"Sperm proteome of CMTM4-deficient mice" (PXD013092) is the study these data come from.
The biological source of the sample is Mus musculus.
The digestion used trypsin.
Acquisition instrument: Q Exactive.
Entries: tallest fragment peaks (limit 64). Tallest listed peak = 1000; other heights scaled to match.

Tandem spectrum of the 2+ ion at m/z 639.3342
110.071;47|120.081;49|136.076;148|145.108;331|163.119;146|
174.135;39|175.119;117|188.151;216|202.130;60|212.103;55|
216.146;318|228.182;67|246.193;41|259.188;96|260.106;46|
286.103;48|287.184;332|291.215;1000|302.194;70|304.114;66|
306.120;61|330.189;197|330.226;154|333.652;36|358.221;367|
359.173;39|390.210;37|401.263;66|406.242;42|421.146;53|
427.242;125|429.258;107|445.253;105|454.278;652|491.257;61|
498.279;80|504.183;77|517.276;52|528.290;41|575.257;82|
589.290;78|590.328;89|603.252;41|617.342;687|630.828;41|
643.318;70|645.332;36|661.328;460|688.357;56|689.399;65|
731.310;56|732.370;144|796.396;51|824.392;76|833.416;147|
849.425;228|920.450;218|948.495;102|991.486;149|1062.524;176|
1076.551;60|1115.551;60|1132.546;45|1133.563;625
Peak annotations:
136.076,imm(Y)
145.108,whole tag
188.151,a1
216.146,b1
259.188,a2
286.103,internal-STD-H2O
287.184,b2
291.215,y1
304.114,internal-STD
330.226,a3
358.221,b3
427.242,b4-H2O
445.253,b4
454.278,y2
528.290,b5-H2O
617.342,y3
630.828,prec-NH3 2+
643.318,b6-H2O
661.328,b6
732.370,y4
796.396,a7
824.392,b7
833.416,y5
920.450,y6
991.486,y7
1062.524,y8
Candidate sequences:
- [iTRAQ4plex]-AAASTDYYK[iTRAQ4plex]	99%
Mods: an iTRAQ 4-plex tag on the N-terminus and an iTRAQ 4-plex tag on K9
Elemental formula: C52[13C]6H88N12[15N]2O18
Monoisotopic mass: 1276.6543 Da
Bond coverage: 8 of 8
Measured neutral mass: 1276.654 Da
Residues whose order the peaks leave open: none